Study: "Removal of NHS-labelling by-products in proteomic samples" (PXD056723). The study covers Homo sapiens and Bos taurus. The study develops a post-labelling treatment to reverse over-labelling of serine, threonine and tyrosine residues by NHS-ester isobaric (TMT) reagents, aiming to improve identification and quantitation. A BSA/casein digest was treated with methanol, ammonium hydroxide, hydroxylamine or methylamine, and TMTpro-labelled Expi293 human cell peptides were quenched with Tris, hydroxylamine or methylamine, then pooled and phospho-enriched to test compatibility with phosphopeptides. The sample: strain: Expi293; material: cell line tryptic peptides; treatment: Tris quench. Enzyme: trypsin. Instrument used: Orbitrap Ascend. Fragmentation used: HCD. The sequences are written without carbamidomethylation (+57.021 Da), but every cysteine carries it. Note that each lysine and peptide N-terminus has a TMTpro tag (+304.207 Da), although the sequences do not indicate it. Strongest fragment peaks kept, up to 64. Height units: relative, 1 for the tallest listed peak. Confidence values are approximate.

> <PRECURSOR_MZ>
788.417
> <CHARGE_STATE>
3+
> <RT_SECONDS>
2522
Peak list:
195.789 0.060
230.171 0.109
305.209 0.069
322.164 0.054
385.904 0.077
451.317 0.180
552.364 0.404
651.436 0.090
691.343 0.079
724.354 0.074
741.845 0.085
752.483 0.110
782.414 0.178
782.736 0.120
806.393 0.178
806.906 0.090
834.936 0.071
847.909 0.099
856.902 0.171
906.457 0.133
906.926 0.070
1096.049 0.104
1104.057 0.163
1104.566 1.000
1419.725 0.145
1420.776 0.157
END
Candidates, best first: {"QERYEIEETETVTK": "fairly high"}
Formula: C90[13C]14H169N21[15N]4O36
Matched intensity: 43%
From protein: Caldesmon (CALD1, Q05682)
Organism: Homo sapiens
Neutral mass: 2362.229 Da
Peaks accounted for: {"y1": 451.317, "y2": 552.364, "y3": 651.436, "b8^2": 691.343, "y4": 752.483, "p-H2O^3": 782.414, "p-NH3^3": 782.736, "b10^2": 806.393, "b11-H2O^2": 847.909, "b11^2": 856.902, "b12^2": 906.457}